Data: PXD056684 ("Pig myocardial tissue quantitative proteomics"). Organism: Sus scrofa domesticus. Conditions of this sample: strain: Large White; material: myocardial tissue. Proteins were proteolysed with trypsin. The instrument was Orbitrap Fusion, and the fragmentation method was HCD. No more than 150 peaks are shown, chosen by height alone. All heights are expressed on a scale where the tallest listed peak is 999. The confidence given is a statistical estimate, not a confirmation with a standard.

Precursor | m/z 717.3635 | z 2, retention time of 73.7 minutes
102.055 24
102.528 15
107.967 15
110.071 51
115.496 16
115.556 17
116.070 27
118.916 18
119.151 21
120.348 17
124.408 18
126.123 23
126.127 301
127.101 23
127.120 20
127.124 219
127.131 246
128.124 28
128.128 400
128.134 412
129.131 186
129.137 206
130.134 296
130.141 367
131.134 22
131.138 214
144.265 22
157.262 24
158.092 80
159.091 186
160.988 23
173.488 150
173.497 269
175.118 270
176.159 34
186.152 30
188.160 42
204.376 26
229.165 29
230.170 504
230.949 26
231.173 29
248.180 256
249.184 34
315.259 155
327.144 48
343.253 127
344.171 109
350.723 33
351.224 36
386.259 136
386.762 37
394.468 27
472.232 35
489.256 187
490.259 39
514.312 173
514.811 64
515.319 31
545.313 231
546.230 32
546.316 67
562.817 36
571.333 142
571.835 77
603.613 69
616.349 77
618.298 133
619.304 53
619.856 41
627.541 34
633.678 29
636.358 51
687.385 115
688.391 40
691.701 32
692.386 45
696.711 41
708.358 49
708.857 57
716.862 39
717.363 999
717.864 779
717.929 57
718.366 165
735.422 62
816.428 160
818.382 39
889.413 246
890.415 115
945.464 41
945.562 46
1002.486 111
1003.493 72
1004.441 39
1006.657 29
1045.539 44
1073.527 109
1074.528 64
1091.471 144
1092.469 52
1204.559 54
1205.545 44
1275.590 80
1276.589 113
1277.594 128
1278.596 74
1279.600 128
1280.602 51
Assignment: [+229.1629]-LSDAAEEGAWR - 0.99
Modified residues: a TMT 6/10/11-plex tag on the N-terminus
Formula: C59[13C]4H97N16[15N]O21
Theoretical neutral mass: 1432.7149 Da
Matched intensity: 72%
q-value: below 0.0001
Protein match: Protein-glutamine gamma-glutamyltransferase 2 (TGM2, A0A0B8RZZ6)
Precursor neutral mass: 1432.712 Da
Residues whose order the peaks leave open: none
Fragment matches:
  175.118 y1
  489.256 y4
  618.298 y5
  818.382 y7
  889.413 y8
  1004.441 y9
  1091.471 y10
  343.253 b1
  545.313 b3
  616.349 b4
  687.385 b5
  816.428 b6
  945.464 b7
  1002.486 b8
  1073.527 b9
  158.092 y1-NH3
  344.171 y2-NH3
  472.232 y4-NH3
  315.259 a1
  1045.539 a9
  708.358 precursor-H2O++
  717.363 precursor++
  102.055 immonium E
  159.091 immonium W
  230.170 tag ion
  126.123 reporter ion
  126.127 reporter ion
  127.120 reporter ion
  127.124 reporter ion
  127.131 reporter ion
  128.124 reporter ion
  128.128 reporter ion
  128.134 reporter ion
  129.131 reporter ion
  129.137 reporter ion
  130.134 reporter ion
  130.141 reporter ion
  131.134 reporter ion
  131.138 reporter ion
  231.173 tag ion 13C
  490.259 y4 13C
  546.316 b3 13C
  619.304 y5 13C
  688.391 b5 13C
  708.857 precursor-H2O++ 13C
  717.864 precursor++ 13C
  718.366 precursor++ 13C2
  890.415 y8 13C
  1003.493 b8 13C
  1074.528 b9 13C
  1092.469 y10 13C